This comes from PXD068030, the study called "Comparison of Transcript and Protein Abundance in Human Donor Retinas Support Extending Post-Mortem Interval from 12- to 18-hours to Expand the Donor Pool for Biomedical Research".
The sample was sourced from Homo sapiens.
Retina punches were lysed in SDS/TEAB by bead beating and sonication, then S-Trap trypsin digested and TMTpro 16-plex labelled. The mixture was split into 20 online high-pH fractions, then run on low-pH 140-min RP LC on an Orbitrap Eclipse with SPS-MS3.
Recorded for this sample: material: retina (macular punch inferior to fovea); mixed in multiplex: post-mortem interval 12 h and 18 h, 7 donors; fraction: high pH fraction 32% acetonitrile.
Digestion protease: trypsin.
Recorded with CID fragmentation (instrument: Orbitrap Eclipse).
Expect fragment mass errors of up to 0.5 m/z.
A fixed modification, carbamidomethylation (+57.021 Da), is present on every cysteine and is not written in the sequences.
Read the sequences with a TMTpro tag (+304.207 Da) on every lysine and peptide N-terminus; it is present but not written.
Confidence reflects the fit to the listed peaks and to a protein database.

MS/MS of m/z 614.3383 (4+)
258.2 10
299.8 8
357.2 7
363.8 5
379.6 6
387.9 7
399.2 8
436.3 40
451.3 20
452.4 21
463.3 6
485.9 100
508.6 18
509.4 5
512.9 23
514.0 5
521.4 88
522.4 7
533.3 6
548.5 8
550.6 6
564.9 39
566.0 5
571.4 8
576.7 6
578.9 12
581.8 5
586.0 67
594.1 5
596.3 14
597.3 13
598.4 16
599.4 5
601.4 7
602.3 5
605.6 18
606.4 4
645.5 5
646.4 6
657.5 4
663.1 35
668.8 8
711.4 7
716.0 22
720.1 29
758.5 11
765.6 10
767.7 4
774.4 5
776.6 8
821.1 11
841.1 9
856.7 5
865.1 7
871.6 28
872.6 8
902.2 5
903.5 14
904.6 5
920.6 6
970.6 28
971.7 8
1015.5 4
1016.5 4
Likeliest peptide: LDLQEINNWVQAQM(ox)K (prob. 99%)
Modifications: oxidation on M14
Error: +0.3 ppm
Matched intensity: 27%
Bonds covered: 11 of 14
Measured neutral mass: 2453.324 Da
Residues whose order the peaks leave open: L1-D2, N8-W9, Q11-A12
Peak annotations: y2^2 299.8 | y1 451.3 | b5^2 452.4 | y6^2 512.9 | b2 533.3 | y2 598.4 | y2 iso1 599.4 | b3 646.4 | y8^2 663.1 | b9^2 716.0 | y9^2 720.1 | b10^2 765.6 | b4 774.4 | y10^2 776.6 | y11^2 841.1 | b12^2 865.1 | b5 903.5 | b5 iso1 904.6 | b6 1016.5